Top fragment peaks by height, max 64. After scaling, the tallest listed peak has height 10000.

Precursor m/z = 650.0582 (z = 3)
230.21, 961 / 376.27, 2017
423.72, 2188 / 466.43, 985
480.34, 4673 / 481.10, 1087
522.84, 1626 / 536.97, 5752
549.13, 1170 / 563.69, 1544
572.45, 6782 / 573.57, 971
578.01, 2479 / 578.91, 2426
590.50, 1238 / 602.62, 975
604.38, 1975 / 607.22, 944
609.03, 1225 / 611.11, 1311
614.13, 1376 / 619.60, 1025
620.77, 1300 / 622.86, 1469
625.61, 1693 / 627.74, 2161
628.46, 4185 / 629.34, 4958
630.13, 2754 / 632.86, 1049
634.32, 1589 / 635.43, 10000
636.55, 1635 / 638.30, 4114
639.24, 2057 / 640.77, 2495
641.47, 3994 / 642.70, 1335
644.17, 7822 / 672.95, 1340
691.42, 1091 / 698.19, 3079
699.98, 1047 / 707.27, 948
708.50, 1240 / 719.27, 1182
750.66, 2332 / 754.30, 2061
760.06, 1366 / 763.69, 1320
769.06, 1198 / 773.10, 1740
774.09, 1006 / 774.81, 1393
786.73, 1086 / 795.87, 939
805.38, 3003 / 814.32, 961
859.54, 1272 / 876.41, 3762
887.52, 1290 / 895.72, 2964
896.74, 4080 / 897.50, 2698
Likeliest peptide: (tmt)-K(tmt)TASLIANSC(nem)K(tmt) 99%
PTMs: a TMT 6/10/11-plex tag on the N-terminus, a TMT 6/10/11-plex tag on K1, N-ethylmaleimide on C10 and a TMT 6/10/11-plex tag on K11
Chemical formula: C77[13C]12H153N18[15N]3O24S
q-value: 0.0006
Neutral mass: 1947.153 Da
Stretches of unproven order: K1-S4
Annotation:
376.27: y1+
423.72: b4++
480.34: b5++
536.97: b6++
572.45: b7++
604.38: y2+
629.34: b8++
644.17: precursor-H2O+++
691.42: y3+
805.38: y4+
876.41: y5+

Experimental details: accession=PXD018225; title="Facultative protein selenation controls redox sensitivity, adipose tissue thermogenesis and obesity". The sample was obtained from Mus musculus. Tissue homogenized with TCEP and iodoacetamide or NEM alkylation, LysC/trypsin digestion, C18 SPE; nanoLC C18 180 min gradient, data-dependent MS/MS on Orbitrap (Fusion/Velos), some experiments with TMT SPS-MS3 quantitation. Digested with trypsin. Spectra from LTQ Orbitrap Velos, fragmentation method CID. Expect fragment mass errors of up to 0.5 m/z.